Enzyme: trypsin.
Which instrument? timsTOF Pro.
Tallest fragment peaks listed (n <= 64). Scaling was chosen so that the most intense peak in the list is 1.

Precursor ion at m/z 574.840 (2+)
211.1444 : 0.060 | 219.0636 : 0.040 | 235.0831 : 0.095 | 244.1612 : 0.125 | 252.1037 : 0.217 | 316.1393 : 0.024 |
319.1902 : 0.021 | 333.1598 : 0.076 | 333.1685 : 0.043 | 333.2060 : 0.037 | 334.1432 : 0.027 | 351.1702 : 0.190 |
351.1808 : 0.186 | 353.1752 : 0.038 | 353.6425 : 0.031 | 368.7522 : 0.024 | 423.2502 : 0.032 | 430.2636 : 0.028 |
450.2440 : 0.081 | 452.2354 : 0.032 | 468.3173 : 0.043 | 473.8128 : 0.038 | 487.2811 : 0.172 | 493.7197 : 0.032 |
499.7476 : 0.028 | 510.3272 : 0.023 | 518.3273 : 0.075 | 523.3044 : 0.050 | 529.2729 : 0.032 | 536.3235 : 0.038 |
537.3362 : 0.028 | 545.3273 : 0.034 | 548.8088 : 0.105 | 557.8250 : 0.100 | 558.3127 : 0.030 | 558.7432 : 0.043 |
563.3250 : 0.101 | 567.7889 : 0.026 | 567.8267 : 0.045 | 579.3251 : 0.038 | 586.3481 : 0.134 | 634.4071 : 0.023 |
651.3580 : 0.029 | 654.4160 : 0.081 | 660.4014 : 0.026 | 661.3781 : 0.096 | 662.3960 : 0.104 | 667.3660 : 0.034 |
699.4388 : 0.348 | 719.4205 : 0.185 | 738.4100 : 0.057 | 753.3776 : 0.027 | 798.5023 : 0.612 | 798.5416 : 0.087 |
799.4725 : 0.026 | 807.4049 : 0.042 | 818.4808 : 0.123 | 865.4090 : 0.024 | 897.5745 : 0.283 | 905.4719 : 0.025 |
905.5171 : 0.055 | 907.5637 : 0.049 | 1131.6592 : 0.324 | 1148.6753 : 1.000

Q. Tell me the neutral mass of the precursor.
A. (m/z − 1.00728) × 2 = 1147.665 Da.

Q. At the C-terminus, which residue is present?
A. Lysine [K].

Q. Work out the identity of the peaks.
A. {"244.16": "y2 +PK", "430.26": "y4 +VS", "487.28": "y5 +G", "586.35": "y6 +V", "699.44": "y7 +I", "798.50": "y8 +V", "897.57": "y9 +V", "351.18": "b3 +NHV", "450.24": "b4 +V", "563.33": "b5 +I", "662.40": "b6 +V", "719.42": "b7 +G", "818.48": "b8 +V", "905.52": "b9 +S", "235.08": "b2-NH3", "333.17": "b3-H2O", "545.33": "b5-H2O", "1148.68": "precursor"}

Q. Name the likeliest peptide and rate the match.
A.
1. NHVVIVGVSPK (99%)

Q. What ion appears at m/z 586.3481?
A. m/z 586.3481: y6, the last 6 residues (VGVSPK), charge 1+.

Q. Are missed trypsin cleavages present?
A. No missed sites.

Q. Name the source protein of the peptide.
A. PDZ domain family protein (CCNA_00150, A0A0H3C2W3), residues 243 to 253.